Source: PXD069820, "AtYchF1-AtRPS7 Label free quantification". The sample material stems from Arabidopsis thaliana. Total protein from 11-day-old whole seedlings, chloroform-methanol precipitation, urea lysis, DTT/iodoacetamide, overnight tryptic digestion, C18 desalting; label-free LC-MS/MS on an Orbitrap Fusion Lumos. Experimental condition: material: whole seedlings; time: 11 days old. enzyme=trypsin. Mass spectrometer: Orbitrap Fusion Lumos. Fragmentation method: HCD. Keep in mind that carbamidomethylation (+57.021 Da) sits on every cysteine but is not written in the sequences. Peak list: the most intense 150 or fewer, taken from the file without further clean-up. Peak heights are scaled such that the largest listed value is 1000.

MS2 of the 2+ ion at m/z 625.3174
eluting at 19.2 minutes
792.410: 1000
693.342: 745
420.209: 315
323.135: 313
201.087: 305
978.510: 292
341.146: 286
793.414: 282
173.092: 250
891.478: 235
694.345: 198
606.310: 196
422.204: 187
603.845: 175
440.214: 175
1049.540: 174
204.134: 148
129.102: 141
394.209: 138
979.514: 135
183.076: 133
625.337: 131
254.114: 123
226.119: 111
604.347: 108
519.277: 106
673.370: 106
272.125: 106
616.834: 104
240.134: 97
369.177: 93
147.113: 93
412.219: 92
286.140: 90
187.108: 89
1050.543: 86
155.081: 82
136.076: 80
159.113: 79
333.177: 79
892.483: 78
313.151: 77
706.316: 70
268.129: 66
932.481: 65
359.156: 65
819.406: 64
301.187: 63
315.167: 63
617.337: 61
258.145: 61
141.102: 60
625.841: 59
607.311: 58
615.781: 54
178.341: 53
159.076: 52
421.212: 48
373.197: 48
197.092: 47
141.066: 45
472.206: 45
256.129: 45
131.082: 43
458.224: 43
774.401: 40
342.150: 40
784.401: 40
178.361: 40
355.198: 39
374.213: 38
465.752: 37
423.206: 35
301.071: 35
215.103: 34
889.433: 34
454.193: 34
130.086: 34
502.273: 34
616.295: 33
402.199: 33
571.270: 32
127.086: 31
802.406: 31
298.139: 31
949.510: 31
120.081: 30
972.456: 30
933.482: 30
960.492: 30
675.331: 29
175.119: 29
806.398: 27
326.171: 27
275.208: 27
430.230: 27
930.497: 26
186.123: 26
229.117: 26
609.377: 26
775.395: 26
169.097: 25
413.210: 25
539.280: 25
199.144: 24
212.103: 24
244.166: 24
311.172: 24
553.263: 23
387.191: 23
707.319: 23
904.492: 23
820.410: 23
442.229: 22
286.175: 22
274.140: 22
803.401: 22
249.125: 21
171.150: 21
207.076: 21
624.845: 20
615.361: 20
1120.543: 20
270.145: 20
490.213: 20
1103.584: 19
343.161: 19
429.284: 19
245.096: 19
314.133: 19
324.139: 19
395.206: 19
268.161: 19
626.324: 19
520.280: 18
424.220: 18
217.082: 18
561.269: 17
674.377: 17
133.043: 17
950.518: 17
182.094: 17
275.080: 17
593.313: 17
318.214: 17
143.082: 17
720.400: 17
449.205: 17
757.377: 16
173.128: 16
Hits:
* EAASVVSSVSEGK (high)
Modifications: none; Chemical formula: C51H88N14O22; Theoretical neutral mass: 1248.6198 Da; Mass error: +0.4 ppm; Intensity explained: 61%; Order not fixed by the main ion series: E1-A2
Peak annotations: 147.113 y1, 204.134 y2, 333.177 y3, 420.209 y4, 519.277 y5, 606.310 y6, 693.342 y7, 792.410 y8, 891.478 y9, 978.510 y10, 1049.540 y11, 201.087 b2, 272.125 b3, 359.156 b4, 458.224 b5, 129.102 y1-H2O, 130.086 y1-NH3, 186.123 y2-H2O, 187.108 y2-NH3, 315.167 y3-H2O, 402.199 y4-H2O, 675.331 y7-H2O, 774.401 y8-H2O, 960.492 y10-H2O, 183.076 b2-H2O, 254.114 b3-H2O, 341.146 b4-H2O, 440.214 b5-H2O, 539.280 b6-H2O, 173.092 a2, 430.230 a5, 131.082 int. AS-CO, 141.066 int. AS-H2O, 143.082 int. AA, 159.076 int. AS, 171.150 int. VV-CO, 199.144 int. VV, 217.082 int. SE, 240.134 int. ASV-H2O, 256.129 int. VSS-H2O, 258.145 int. ASV, 274.140 int. VSS, 286.175 int. SVV, 342.150 b4-H2O isotope, 421.212 y4 isotope, 520.280 y5 isotope, 607.311 y6 isotope, 694.345 y7 isotope, 793.414 y8 isotope, 892.483 y9 isotope, 979.514 y10 isotope, 1050.543 y11 isotope